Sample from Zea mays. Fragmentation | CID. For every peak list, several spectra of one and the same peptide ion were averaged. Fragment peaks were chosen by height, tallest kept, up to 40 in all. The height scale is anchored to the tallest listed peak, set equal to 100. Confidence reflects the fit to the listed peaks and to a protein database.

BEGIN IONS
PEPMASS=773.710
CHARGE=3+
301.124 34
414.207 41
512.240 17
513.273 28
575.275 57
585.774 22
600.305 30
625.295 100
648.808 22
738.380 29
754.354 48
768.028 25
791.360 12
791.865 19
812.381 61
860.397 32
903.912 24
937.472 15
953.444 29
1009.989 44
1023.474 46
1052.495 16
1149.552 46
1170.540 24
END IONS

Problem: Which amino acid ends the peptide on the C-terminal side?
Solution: It is arginine (R).

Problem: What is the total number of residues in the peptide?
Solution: The peptide is 20 residues long.

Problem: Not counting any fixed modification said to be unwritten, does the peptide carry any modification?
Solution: None to report.

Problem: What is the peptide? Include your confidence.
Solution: YHIVSPDPNFPDAQLPESHR
Estimated confidence: very strong, 99%

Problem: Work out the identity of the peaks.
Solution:
| m/z | ion |
|---|---|
| 625.295 | y5 |
| 738.380 | y6 |
| 937.472 | y8 |
| 1052.495 | y9 |
| 1149.552 | y10 |
| 575.275 | y10++ |
| 648.808 | y11++ |
| 754.354 | y13++ |
| 860.397 | y15++ |
| 903.912 | y16++ |
| 953.444 | y17++ |
| 1009.989 | y18++ |
| 301.124 | b2 |
| 414.207 | b3 |
| 513.273 | b4 |
| 600.305 | b5 |
| 812.381 | b7 |
| 1023.474 | b9 |
| 512.240 | b9++ |
| 1170.540 | b10 |
| 585.774 | b10++ |
| 791.360 | b14++ |
| 768.028 | precursor-NH3+++ |
| 791.865 | b14++ M+1 |

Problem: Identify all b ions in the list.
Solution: b2, b3, b4, b5, b7, b9, b10 and b14.

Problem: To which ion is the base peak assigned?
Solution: Identity of m/z 625.295: y5 - the last 5 residues (PESHR), charge 1+.

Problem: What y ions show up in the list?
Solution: y5, y6, y8, y9, y10, y11, y13, y15, y16, y17 and y18.